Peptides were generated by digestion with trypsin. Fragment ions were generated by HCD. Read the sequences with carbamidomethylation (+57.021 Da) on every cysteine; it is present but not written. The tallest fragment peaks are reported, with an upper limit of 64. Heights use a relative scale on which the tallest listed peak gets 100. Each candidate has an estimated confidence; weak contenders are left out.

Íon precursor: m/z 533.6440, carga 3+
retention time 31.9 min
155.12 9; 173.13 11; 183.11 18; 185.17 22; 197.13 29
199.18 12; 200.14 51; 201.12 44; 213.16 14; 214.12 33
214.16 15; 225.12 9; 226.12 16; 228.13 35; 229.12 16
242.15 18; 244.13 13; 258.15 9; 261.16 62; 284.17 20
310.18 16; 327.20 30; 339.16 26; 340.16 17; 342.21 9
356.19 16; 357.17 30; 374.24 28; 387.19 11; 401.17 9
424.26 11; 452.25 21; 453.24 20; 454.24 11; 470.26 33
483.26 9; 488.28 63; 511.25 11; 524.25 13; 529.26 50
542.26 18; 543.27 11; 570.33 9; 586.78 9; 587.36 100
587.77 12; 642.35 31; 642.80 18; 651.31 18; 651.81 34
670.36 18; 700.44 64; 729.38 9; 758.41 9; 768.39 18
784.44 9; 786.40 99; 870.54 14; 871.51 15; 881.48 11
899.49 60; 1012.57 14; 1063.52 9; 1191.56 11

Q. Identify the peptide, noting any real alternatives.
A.
  KVEGDISGLLVNINK, very strong

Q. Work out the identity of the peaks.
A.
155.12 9 [?]; 173.13 11 [IS-28 internal]; 183.11 18 [IS-18 internal]; 185.17 22 [LV-28 internal]; 197.13 29 [?]
199.18 12 [?]; 200.14 51 [NI-28 internal]; 201.12 44 [IS internal]; 213.16 14 [LV internal]; 214.12 33 [VN internal]
214.16 15 [?]; 225.12 9 [?]; 226.12 16 [?]; 228.13 35 [NI internal]; 229.12 16 [VE internal]
242.15 18 [?]; 244.13 13 [y2-17]; 258.15 9 [ISG internal]; 261.16 62 [y2]; 284.17 20 [?]
310.18 16 [?]; 327.20 30 [LVN internal]; 339.16 26 [?]; 340.16 17 [?]; 342.21 9 [y6-17^2]
356.19 16 [b7-18^2]; 357.17 30 [?]; 374.24 28 [y3]; 387.19 11 [?]; 401.17 9 [VEGD internal]
424.26 11 [?]; 452.25 21 [?]; 453.24 20 [?]; 454.24 11 [?]; 470.26 33 [?]
483.26 9 [?]; 488.28 63 [y4]; 511.25 11 [b5-18]; 524.25 13 [?]; 529.26 50 [b5]
542.26 18 [?]; 543.27 11 [?]; 570.33 9 [y5-17]; 586.78 9 [?]; 587.36 100 [y5]
587.77 12 [?]; 642.35 31 [b6]; 642.80 18 [?]; 651.31 18 [?]; 651.81 34 [?]
670.36 18 [?]; 700.44 64 [y6]; 729.38 9 [b7]; 758.41 9 [a8]; 768.39 18 [b8-18]
784.44 9 [?]; 786.40 99 [b8]; 870.54 14 [y8]; 871.51 15 [?]; 881.48 11 [b9-18]
899.49 60 [b9]; 1012.57 14 [b10]; 1063.52 9 [?]; 1191.56 11 [?]
Probably co-isolated: QIDILNIQEDYIKEEHK [z=4] - 242.15 is b2, 357.17 is b3, 470.26 is b4, 542.26 is y4, 670.36 is y5